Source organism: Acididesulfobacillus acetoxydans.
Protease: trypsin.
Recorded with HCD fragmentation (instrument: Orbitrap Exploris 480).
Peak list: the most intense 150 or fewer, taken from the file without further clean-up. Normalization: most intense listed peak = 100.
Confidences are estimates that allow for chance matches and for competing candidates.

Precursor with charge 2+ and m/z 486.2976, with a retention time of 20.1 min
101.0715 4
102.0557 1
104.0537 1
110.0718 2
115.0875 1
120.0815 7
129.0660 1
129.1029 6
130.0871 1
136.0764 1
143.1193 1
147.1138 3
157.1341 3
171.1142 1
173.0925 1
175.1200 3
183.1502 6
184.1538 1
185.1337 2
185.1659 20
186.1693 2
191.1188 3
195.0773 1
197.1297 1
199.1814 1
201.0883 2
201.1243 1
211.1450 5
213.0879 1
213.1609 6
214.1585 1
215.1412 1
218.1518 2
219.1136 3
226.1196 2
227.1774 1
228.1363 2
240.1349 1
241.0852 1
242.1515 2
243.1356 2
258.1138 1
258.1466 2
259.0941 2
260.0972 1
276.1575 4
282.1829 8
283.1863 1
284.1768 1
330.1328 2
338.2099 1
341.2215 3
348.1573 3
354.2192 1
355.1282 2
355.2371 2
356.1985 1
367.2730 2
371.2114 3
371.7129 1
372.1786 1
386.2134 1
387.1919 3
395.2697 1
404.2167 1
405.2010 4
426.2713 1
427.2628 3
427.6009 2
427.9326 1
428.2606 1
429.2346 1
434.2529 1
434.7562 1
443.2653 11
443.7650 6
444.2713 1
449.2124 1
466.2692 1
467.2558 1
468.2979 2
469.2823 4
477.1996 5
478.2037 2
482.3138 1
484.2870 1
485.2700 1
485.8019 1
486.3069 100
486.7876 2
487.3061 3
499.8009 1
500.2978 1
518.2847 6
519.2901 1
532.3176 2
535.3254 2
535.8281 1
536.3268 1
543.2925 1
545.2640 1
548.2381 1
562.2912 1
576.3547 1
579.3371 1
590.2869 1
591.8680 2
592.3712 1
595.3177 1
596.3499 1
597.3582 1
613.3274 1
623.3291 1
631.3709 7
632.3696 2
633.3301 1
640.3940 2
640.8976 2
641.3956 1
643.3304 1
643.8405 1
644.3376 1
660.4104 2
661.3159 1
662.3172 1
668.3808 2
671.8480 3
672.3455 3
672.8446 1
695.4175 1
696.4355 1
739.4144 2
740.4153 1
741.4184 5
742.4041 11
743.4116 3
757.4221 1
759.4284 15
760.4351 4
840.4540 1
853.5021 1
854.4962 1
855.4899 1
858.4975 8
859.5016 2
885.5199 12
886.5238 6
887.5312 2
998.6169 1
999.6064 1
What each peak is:
y1 147.1138
y2 276.1575
y3 405.2010
y4 518.2847
y5 631.3709
y6 759.4284
y7 858.4975
b2 213.1609
b3 341.2215
b6 696.4355
y1-H2O 129.1029
y1-NH3 130.0871
y2-H2O 258.1466
y3-H2O 387.1919
y6-H2O 741.4184
y6-NH3 742.4041
y6-H2O^2+ 371.2114
a2 185.1659
QLL internal 355.2371
LEE internal 372.1786
Imm-Q 101.0715
Imm-E 102.0557
a2 isotope 186.1693
y6-H2O^2+ isotope 371.7129
y4 isotope 519.2901
y5 isotope 632.3696
y6-NH3 isotope 743.4116
y6 isotope 760.4351
y7 isotope 859.5016
Ranking:
* IVQLLEEK	0.99
Mods: none | Molecular formula: C44H78N10O14 | Error: +11.1 ppm | Intensity explained: 29% | Cleavages seen: 7 of 7 | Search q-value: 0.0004 | Protein: UvrABC system protein C (uvrC, A0A8S0WFL5) | Neutral mass: 970.581 Da | Stretches of unproven order: none
Looks chimeric with: FAEEIAPLAIPQKKGEAK [z=4] - y2 218.1518, b2 219.1136, b3 348.1573, y4 404.2167, b4 477.1996, b5 590.2869, y6 660.4104, y8 885.5199